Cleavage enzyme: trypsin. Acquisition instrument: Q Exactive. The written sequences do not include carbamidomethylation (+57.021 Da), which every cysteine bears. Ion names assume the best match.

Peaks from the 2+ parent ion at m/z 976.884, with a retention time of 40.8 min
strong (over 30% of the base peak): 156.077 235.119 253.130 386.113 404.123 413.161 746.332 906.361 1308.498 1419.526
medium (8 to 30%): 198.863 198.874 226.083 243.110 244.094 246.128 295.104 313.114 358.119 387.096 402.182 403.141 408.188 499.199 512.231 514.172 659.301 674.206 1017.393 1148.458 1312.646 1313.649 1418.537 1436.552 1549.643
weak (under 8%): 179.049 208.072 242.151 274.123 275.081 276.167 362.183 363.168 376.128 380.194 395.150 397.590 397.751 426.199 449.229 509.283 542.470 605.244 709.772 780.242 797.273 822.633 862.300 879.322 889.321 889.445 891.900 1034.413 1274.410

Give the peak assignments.
y1 +H at 156.077; y2 +P at 253.130; y3 +C at 413.161; y4 +V at 512.231; y5 +F at 659.301; y6 +S at 746.332; y7 +C at 906.361; y8 +Q at 1034.413; y9 +N at 1148.458; y10 +C at 1308.498; y11 +Q at 1436.552; y12 +I at 1549.643; b2 +EN at 244.094; b3 +C at 404.123; y2-H2O at 235.119; y3-H2O at 395.150; y8-NH3 at 1017.393; y11-H2O at 1418.537; y11-NH3 at 1419.526; y11-H2O^2 at 709.772; b2-H2O at 226.083; b3-H2O at 386.113; b3-NH3 at 387.096; b4-H2O at 499.199; a3 at 376.128; int. IQ at 242.151; int. NQ at 243.110; int. CI-CO at 246.128; int. CI at 274.123; int. NC at 275.081; int. CIQ at 402.182; int. QCN at 403.141

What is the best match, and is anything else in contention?
ENCIQCNQCSFVCPH
Estimated confidence: near certain